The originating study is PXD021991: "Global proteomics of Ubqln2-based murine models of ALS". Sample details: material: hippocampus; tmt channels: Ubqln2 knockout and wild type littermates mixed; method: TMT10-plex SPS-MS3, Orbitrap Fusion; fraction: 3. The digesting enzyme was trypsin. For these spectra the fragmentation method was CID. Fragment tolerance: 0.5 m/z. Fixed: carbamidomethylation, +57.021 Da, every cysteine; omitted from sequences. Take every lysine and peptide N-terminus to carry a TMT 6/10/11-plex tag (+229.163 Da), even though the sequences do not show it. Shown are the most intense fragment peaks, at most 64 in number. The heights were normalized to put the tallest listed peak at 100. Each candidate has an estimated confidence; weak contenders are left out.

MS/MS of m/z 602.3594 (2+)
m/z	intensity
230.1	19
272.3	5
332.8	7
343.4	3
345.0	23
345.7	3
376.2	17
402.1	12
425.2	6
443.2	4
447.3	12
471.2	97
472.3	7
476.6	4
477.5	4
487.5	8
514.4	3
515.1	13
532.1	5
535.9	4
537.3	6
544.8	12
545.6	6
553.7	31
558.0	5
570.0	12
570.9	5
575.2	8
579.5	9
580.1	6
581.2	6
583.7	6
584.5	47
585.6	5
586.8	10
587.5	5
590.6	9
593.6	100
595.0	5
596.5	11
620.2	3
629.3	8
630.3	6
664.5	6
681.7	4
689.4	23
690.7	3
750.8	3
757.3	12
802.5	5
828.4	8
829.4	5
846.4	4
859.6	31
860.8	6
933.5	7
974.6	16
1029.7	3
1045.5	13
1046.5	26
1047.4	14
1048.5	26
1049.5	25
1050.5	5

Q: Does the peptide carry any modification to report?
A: None.

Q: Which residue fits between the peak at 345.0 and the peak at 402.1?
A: The match is glycine (G): gap 57.1, residue mass 57.0.

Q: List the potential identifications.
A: DGLNQAK [near certain, 99%]

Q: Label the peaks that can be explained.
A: b1 = 345.0, y1 = 376.2, b2 = 402.1, y2 = 447.3, b3 = 515.1, y3 = 575.2, prec-H2O^2 = 593.6, b4 = 629.3, y4 = 689.4, b5 = 757.3, y5 = 802.5, b6 = 828.4, b6 13C = 829.4, y6 = 859.6, y6 13C = 860.8

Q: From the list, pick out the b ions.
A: b1, b2, b3, b4, b5 and b6.

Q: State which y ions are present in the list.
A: y1, y2, y3, y4, y5 and y6.

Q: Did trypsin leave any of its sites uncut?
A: No, none.

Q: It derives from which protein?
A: Wings apart-like protein homolog (WAPL, Q7Z5K2, Homo sapiens), residues 332 to 338 (shared; other genes: 1).